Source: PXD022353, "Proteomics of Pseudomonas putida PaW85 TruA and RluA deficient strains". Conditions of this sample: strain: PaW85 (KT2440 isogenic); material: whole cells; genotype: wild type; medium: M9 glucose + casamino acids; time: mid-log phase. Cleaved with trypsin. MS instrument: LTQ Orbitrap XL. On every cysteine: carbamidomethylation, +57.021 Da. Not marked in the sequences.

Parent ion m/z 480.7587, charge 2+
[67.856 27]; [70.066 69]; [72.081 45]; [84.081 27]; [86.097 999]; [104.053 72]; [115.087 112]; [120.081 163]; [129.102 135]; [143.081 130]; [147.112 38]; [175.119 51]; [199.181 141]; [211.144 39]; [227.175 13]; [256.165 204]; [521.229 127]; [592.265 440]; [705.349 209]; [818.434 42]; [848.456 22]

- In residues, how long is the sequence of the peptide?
  Its length is 8 residues.

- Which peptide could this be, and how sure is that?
  AALIAWCR, 0.99

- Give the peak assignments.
  86.10 → immonium L/I
115.09 → a2
143.08 → b2
175.12 → y1
199.18 → int. LI-28
227.18 → int. LI
256.17 → b3
521.23 → y3
592.27 → y4
705.35 → y5
818.43 → y6

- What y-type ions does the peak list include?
  y1, y3, y4, y5 and y6.